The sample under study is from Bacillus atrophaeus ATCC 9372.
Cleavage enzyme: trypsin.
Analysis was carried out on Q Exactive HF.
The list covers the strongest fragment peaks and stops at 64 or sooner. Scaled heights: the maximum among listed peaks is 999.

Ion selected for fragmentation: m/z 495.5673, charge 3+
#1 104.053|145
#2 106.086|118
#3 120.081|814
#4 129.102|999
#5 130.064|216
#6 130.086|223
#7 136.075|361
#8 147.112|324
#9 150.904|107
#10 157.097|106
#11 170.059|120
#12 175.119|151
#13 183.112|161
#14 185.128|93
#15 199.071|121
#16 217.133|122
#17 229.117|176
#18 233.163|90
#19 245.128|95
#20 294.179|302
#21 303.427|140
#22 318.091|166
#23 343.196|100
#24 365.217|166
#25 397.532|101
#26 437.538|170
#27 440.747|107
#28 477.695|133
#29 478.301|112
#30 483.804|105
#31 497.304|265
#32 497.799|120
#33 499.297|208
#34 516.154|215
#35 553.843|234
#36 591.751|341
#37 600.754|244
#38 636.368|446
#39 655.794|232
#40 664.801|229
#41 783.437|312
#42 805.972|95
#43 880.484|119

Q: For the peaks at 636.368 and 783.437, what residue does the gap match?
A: With a residue mass of 147.068, phenylalanine (F) matches the gap of 147.069.

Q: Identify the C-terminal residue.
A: Lysine, K.

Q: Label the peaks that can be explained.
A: immonium F (120.081) | y1-H2O (129.102) | y1-NH3 (130.086) | y1 (147.112) | y3++ (183.112) | b2-H2O (199.071) | y2 (294.179) | internal SDD (318.091) | internal SALA (343.196) | y3 (365.217) | y8++ (440.747) | y4 (478.301) | b5-H2O (516.154) | y6 (636.368) | y7 (783.437) | y8 (880.484)

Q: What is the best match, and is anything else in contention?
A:
#1 ESSDDAPFSALAFK 99%

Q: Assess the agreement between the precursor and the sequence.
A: A theoretical m/z of 495.5683 puts the error at -2.0 ppm.

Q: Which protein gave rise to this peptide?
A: Elongation factor G (fusA, A0ABN3ZF15), residues 301 to 314.

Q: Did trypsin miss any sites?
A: Zero missed sites.